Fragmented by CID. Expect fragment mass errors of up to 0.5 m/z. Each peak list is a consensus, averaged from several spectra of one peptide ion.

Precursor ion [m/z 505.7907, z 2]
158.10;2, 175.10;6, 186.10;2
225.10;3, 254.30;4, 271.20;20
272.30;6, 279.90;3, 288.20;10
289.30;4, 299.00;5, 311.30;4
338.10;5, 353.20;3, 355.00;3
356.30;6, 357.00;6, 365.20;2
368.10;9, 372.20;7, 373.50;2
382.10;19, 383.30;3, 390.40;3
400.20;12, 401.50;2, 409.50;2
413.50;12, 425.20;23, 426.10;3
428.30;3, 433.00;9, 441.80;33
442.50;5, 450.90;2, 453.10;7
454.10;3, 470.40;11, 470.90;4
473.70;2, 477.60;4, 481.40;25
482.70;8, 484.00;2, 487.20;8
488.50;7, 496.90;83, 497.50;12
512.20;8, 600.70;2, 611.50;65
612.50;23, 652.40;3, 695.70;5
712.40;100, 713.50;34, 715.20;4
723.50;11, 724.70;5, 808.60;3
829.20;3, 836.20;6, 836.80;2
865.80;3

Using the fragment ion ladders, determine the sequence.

From precursor m/z 505.7907 and charge 2+, the neutral mass comes to 1009.567 Da.

y ions read from the C-terminal end; the starting point is water plus a proton (19.018):
y1 175.10: +156.08 = R
y2 288.20: +113.10 = L/I
y3 425.20: +137.00 = H
y4 512.20: +87.00 = S
y5 611.50: +99.30 = V
y6 712.40: +100.90 = T
The gap from the last y ion to the whole peptide (MH+) is 298.17, which corresponds to a gap that this step does not resolve

Series: b; read from: N-terminus; start: a proton (1.007):
b(n) 186.10: +185.09 = a gap that could be A + N, or G + K/Q
b(n) 400.20: +214.10 = a gap that could be D + V, or L/I + T
b(n) 723.50: +323.30 = a gap that could be H + W
What remains between the final b ion and the whole peptide (MH+, less water)? 269.06 = a gap that could be L/I + R

Between the cleavages of b 186.10 and y 712.40, by the precursor mass: 113.08 = L/I

These singly charged ions give only part of the sequence: [185.09]LTVSHLR. Any L could be I.

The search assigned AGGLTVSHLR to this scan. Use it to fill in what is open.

AGG accounts for the 185.09 gap (calc. 185.080).
Calculated mass 1009.567 Da; observed 1009.567 Da.

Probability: 0.99
Fragment matches: y(1) = 175.10; b(3) = 186.10; a(4) or y(2)-NH3 = 271.20; y(2) = 288.20; b(5)-H2O = 382.10; b(5)-H2O iso1 = 383.30; b(5) = 400.20; y(7)++ = 413.50; y(3) = 425.20; y(3) iso1 = 426.10; y(8)-H2O++ = 433.00; y(8)++ = 441.80; y(9)++ = 470.40; b(6)-H2O = 481.40; precursor-H2O++ = 496.90; y(4) = 512.20; y(5) = 611.50; y(5) iso1 = 612.50; y(6) = 712.40; y(6) iso1 = 713.50; b(8) = 723.50